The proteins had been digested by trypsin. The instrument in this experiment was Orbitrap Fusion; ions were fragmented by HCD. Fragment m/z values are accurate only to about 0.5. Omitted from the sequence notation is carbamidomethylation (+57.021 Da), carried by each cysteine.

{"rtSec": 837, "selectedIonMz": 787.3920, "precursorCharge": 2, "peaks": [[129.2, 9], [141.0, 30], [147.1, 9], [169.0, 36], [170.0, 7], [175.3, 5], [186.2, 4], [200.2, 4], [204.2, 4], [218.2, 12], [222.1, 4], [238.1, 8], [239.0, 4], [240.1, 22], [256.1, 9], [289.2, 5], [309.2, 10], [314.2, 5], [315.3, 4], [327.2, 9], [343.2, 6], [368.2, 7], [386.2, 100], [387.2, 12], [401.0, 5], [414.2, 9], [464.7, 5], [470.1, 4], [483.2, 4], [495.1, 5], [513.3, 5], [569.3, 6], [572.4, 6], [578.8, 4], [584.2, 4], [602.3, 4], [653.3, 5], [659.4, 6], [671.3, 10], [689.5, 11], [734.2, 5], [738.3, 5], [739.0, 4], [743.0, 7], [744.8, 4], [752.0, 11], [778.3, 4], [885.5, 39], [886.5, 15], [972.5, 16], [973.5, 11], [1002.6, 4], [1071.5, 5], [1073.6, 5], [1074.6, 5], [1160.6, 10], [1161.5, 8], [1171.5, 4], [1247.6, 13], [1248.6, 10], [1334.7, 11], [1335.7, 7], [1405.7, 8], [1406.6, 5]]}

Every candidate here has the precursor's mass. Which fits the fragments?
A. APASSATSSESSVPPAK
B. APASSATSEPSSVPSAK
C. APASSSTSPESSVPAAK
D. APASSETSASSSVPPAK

Select C (APASSSTSPESSVPAAK).

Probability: 99%
Ion assignments:
129.2  y1-H2O
141.0  a2
147.1  y1
169.0  b2
200.2  y2-H2O
218.2  y2
222.1  b3-H2O
240.1  b3
289.2  y3
309.2  b4-H2O
327.2  b4
368.2  y4-H2O
386.2  y4
387.2  y4 13C
414.2  b5
483.2  b6-H2O
572.4  y6
584.2  b7-H2O
602.3  b7
659.4  y7
671.3  b8-H2O
752.0  y16^2+
885.5  y9
886.5  y9 13C
972.5  y10
973.5  y10 13C
1071.5  b12-H2O
1073.6  y11
1160.6  y12
1161.5  y12 13C
1171.5  b13-NH3
1247.6  y13
1248.6  y13 13C
1334.7  y14
1335.7  y14 13C
1405.7  y15
1406.6  y15 13C